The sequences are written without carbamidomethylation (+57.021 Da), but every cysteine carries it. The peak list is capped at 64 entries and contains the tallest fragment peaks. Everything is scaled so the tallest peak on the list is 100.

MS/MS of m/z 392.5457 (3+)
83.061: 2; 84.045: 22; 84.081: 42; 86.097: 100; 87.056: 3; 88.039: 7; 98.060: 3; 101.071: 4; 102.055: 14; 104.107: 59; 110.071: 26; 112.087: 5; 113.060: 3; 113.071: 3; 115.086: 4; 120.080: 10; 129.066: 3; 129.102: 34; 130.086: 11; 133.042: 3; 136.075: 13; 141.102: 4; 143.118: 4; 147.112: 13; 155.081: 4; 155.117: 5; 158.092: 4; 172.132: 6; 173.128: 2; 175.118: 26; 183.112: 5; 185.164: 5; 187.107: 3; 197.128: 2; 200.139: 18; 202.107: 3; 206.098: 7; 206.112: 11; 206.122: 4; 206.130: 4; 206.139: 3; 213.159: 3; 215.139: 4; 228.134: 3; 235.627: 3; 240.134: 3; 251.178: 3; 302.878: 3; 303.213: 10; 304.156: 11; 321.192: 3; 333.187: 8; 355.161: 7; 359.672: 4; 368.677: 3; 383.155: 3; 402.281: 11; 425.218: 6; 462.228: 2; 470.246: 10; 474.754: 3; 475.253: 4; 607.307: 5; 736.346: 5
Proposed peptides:
- NIVLEHHASR (0.99)
Modifications: none; Chemical formula: C50H82N18O15; Calculated mass: 1174.6207 Da; Error: -4.6 ppm; Share of listed intensity explained: 45%; Bond coverage: 7 of 9; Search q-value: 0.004; Source protein: Basement membrane-specific heparan sulfate proteoglycan core protein (Hspg2, Q05793); Protein positions: 1036-1045; Organism: Mus musculus; Neutral mass: 1174.615 Da; Order taken from the database: N1-I2, A8-S9
Annotated peaks: 84.045 (immonium E-H2O), 86.097 (immonium L/I), 87.056 (a1), 102.055 (immonium E), 110.071 (immonium H), 112.087 (immonium R-NH3), 158.092 (y1-NH3), 175.118 (y1), 200.139 (a2), 228.134 (b2), 235.627 (y4++), 304.156 (y5++), 333.187 (y3), 359.672 (y6-H2O++), 368.677 (y6++), 425.218 (y7++), 470.246 (y4), 474.754 (y8++), 607.307 (y5), 736.346 (y6)

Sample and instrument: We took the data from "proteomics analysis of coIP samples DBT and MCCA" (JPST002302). The sample analysed here came from Mus musculus. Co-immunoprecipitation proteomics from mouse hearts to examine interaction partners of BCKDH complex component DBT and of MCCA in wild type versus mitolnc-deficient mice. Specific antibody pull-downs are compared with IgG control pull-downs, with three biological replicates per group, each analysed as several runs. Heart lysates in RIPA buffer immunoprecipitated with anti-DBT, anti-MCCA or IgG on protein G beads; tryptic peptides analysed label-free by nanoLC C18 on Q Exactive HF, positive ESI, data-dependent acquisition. Recorded for this sample: genotype: wild type; treatment: anti-MCCA antibody pull-down. Digested with trypsin. Peptides were fragmented with HCD.